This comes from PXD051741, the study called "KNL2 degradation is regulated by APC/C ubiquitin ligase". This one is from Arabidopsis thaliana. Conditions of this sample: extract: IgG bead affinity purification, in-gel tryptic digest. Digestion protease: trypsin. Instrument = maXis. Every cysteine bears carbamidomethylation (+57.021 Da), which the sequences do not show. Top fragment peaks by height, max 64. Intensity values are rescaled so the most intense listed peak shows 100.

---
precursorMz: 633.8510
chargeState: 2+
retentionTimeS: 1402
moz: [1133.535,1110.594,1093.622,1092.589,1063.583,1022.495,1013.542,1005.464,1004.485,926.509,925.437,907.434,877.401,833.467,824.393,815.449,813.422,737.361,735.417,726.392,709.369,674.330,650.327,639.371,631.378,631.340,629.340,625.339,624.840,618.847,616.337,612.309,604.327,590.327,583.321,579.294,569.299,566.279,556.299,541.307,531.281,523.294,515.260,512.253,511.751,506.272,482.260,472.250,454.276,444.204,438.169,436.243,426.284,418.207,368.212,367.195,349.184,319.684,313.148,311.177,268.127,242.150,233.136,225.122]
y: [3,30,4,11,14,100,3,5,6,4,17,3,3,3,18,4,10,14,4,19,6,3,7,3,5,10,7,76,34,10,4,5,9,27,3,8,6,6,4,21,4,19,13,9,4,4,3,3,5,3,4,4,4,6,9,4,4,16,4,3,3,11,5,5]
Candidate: RPSLSPPPPYR
Match confidence: high, 99%
Other candidates: none
Mass error: -0.5 ppm; Share of listed intensity explained: 45%; Backbone bonds with an ion: 8 of 10
Matched peaks: prec-NH3(2+) at 625.339; prec-H2O(2+) at 624.840; y10 at 1110.594; b5 at 541.307; b5-H2O at 523.294; y6 at 726.392; b6(2+) at 319.684; y4-NH3 at 515.260; b10 at 1092.589; y7 at 813.422; b7(2+) at 368.212; y5 at 629.340; y3-NH3 at 418.207; y6-NH3 at 709.369; b4 at 454.276; y5-NH3 at 612.309; b7 at 735.417; y8 at 926.509; a4 at 426.284; int PSLSP at 482.260; y9 at 1013.542
Likely co-fragmented peptide: IQPTSSAMVSSR (2+, m/z 632.32): b2 at 242.150; y3 at 349.184; y5 at 579.294; y6 at 650.327; y7 at 737.361; y8 at 824.393; y9 at 925.437; y10 at 1022.495